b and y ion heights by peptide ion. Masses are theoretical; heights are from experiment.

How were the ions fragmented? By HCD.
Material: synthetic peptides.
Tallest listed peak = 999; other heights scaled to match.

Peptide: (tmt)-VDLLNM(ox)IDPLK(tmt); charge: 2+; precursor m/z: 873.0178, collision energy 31
m=329.239 h=83 b1
m=376.276 h=166 y1
m=444.266 h=278 b2
m=489.360 h=28 y2
m=557.350 h=139 b3
m=586.413 h=999 y3
m=670.434 h=139 b4
m=701.440 h=111 y4
m=784.477 h=83 b5
m=814.524 h=55 y5
m=1044.596 h=28 b7
m=1075.602 h=28 y7
m=1159.623 h=194 b8
m=1301.770 h=28 y9

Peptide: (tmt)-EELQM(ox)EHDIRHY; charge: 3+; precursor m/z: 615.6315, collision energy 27
m=182.081 h=105 y1
m=319.140 h=289 y2
m=359.213 h=26 b1
m=420.709 h=578 y6++
m=475.241 h=210 y3
m=485.230 h=79 y7++
m=488.255 h=421 b2
m=558.748 h=237 y8++
m=571.771 h=289 b7++
m=588.325 h=999 y4
m=601.339 h=473 b3
m=622.777 h=105 y9++
m=629.285 h=973 b8++
m=679.320 h=131 y10++
m=685.827 h=158 b9++
m=703.352 h=762 y5
m=729.398 h=736 b4
m=763.877 h=762 b10++
m=832.407 h=421 b11++
m=840.411 h=578 y6
m=876.433 h=131 b5
m=969.454 h=289 y7
m=1005.476 h=315 b6
m=1116.489 h=105 y8

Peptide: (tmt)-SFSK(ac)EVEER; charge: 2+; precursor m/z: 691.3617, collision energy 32
m=175.119 h=739 y1
m=304.162 h=999 y2
m=317.202 h=330 b1
m=425.729 h=120 b5++
m=464.271 h=120 b2
m=475.263 h=60 b6++
m=532.273 h=320 y4
m=551.303 h=150 b3
m=661.315 h=120 y5
m=721.408 h=290 b4
m=831.421 h=70 y6
m=850.451 h=909 b5
m=918.453 h=180 y7
m=949.519 h=370 b6
m=1065.521 h=220 y8
m=1078.562 h=669 b7
m=1207.604 h=310 b8

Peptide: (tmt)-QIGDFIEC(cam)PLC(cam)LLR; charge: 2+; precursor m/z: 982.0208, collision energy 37
m=175.119 h=400 y1
m=288.203 h=50 y2
m=358.229 h=999 b1
m=401.287 h=70 y3
m=471.313 h=260 b2
m=528.334 h=70 b3
m=561.318 h=50 y4
m=643.361 h=689 b4
m=771.455 h=170 y6
m=790.430 h=310 b5
m=903.514 h=230 b6
m=931.485 h=350 y7
m=1032.556 h=330 b7
m=1060.528 h=180 y8
m=1173.612 h=130 y9
m=1192.587 h=250 b8
m=1320.680 h=589 y10
m=1402.724 h=60 b10
m=1435.707 h=60 y11
m=1492.729 h=400 y12
m=1605.813 h=320 y13
m=1788.923 h=60 b13

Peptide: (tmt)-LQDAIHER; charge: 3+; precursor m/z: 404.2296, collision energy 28
m=175.119 h=210 y1
m=221.114 h=470 y3++
m=277.656 h=140 y4++
m=304.162 h=190 y2
m=313.174 h=180 y5++
m=343.254 h=110 b1
m=370.688 h=20 y6++
m=434.717 h=10 y7++
m=441.220 h=999 y3
m=454.264 h=40 b6++
m=471.313 h=130 b2
m=518.785 h=20 b7++
m=554.305 h=240 y4
m=586.340 h=709 b3
m=625.342 h=60 y5
m=657.377 h=549 b4
m=740.369 h=40 y6
m=770.461 h=130 b5

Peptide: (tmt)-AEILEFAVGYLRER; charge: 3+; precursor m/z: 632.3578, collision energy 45
m=175.119 h=330 y1
m=301.207 h=170 b1
m=304.162 h=90 y2
m=368.709 h=20 y5++
m=397.219 h=40 y6++
m=430.250 h=999 b2
m=446.754 h=50 y7++
m=460.263 h=20 y3
m=482.272 h=30 y8++
m=543.334 h=989 b3
m=555.806 h=70 y9++
m=573.347 h=20 y4
m=620.328 h=30 y10++
m=656.418 h=629 b4
m=676.870 h=20 y11++
m=733.412 h=130 y12++
m=736.410 h=100 y5
m=785.461 h=859 b5
m=793.432 h=110 y6
m=797.933 h=10 y13++
m=860.977 h=10 b13++
m=892.500 h=50 y7
m=932.529 h=150 b6
m=963.537 h=50 y8
m=1003.566 h=70 b7
m=1110.605 h=50 y9
m=1159.656 h=10 b9
m=1239.648 h=30 y10
m=1352.732 h=20 y11

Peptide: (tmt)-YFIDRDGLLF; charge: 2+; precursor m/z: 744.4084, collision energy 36
m=166.086 h=130 y1
m=279.170 h=180 y2
m=393.234 h=500 b1
m=449.276 h=10 y4
m=462.761 h=160 b5++
m=520.274 h=699 b6++
m=540.302 h=430 b2
m=548.295 h=30 y9++
m=548.785 h=240 b7++
m=605.327 h=460 b8++
m=653.386 h=410 b3
m=661.869 h=519 b9++
m=720.404 h=999 y6
m=768.413 h=799 b4
m=835.431 h=160 y7
m=924.514 h=40 b5
m=948.515 h=310 y8
m=1039.541 h=30 b6
m=1095.583 h=559 y9
m=1209.646 h=120 b8

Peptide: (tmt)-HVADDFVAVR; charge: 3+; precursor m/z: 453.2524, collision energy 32
m=175.119 h=290 y1
m=184.118 h=60 b1++
m=222.650 h=10 y4++
m=233.652 h=100 b2++
m=269.171 h=80 b3++
m=274.187 h=60 y2
m=326.684 h=190 b4++
m=345.224 h=519 y3
m=367.229 h=999 b1
m=384.198 h=390 b5++
m=444.293 h=509 y4
m=457.732 h=20 b6++
m=466.298 h=280 b2
m=537.335 h=80 b3
m=591.361 h=340 y5
m=652.362 h=120 b4
m=706.388 h=230 y6
m=767.389 h=579 b5
m=821.415 h=350 y7
m=892.452 h=150 y8
m=914.457 h=100 b6

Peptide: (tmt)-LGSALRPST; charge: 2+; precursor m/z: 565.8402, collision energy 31
m=120.066 h=20 y1
m=207.098 h=30 y2
m=304.150 h=350 y3
m=343.254 h=210 b1
m=400.276 h=220 b2
m=414.269 h=999 b6++
m=460.251 h=30 y4
m=462.795 h=30 b7++
m=487.308 h=120 b3
m=506.311 h=230 b8++
m=558.345 h=500 b4
m=573.336 h=50 y5
m=644.373 h=40 y6
m=671.429 h=290 b5
m=731.405 h=70 y7
m=788.426 h=509 y8
m=827.530 h=60 b6

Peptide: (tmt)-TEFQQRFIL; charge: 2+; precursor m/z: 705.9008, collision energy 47
m=132.102 h=40 y1
m=245.186 h=60 y2
m=331.218 h=390 b1
m=460.260 h=999 b2
m=510.277 h=100 b6++
m=548.355 h=60 y4
m=607.329 h=480 b3
m=676.414 h=30 y5
m=735.387 h=300 b4
m=804.473 h=20 y6
m=863.446 h=130 b5
m=951.541 h=70 y7
m=1080.584 h=30 y8

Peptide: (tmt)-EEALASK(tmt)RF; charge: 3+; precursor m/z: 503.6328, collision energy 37
m=166.086 h=250 y1
m=322.187 h=130 y2
m=359.213 h=340 b1
m=419.261 h=80 y5++
m=475.803 h=50 y6++
m=488.255 h=500 b2
m=511.321 h=340 y7++
m=559.292 h=999 b3
m=575.843 h=400 y8++
m=594.355 h=370 b7++
m=672.377 h=609 b4
m=743.414 h=220 b5
m=830.446 h=80 b6
m=837.514 h=90 y5
m=950.598 h=50 y6
m=1150.678 h=70 y8

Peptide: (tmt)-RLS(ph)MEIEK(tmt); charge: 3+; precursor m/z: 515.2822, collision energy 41
m=193.639 h=390 b1++
m=250.181 h=70 b2++
m=333.681 h=50 b3++
m=376.276 h=969 y1
m=386.271 h=160 b1
m=463.722 h=90 b5++
m=499.355 h=30 b2
m=505.318 h=999 y2
m=618.402 h=460 y3
m=747.445 h=170 y4
m=878.485 h=80 y5

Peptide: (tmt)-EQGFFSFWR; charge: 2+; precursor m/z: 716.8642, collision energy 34
m=175.119 h=999 y1
m=359.213 h=819 b1
m=361.198 h=160 y2
m=487.271 h=300 b2
m=508.267 h=90 y3
m=544.293 h=250 b3
m=595.299 h=130 y4
m=691.361 h=569 b4
m=742.367 h=140 y5
m=838.430 h=370 b5
m=889.436 h=90 y6
m=925.462 h=569 b6
m=946.457 h=280 y7
m=1072.530 h=579 b7
m=1074.516 h=490 y8
m=1258.609 h=200 b8

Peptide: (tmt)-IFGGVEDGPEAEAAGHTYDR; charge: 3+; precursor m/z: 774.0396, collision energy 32
m=175.119 h=260 y1
m=290.146 h=40 y2
m=343.254 h=190 b1
m=346.162 h=90 y5++
m=374.672 h=80 y6++
m=410.191 h=100 y7++
m=445.709 h=160 y8++
m=453.209 h=110 y3
m=490.323 h=110 b2
m=510.231 h=50 y9++
m=545.749 h=130 y10++
m=547.344 h=80 b3
m=554.257 h=250 y4
m=604.366 h=370 b4
m=610.271 h=20 y11++
m=658.797 h=250 y12++
m=687.308 h=220 y13++
m=691.316 h=170 y5
m=703.434 h=799 b5
m=744.821 h=40 y14++
m=748.337 h=609 y6
m=809.342 h=20 y15++
m=819.374 h=579 y7
m=832.477 h=509 b6
m=883.931 h=40 b16++
m=890.411 h=669 y8
m=934.455 h=30 b17++
m=947.504 h=669 b7
m=989.432 h=20 y19++
m=1004.525 h=999 b8
m=1019.454 h=549 y9
m=1073.500 h=90 b19++
m=1090.491 h=380 y10
m=1219.534 h=120 y11
m=1230.620 h=140 b10
m=1301.657 h=50 b11
m=1316.587 h=100 y12
m=1373.608 h=50 y13
m=1430.700 h=50 b12
m=1488.635 h=40 y14
m=1501.737 h=20 b13
m=1572.774 h=20 b14
m=1629.796 h=20 b15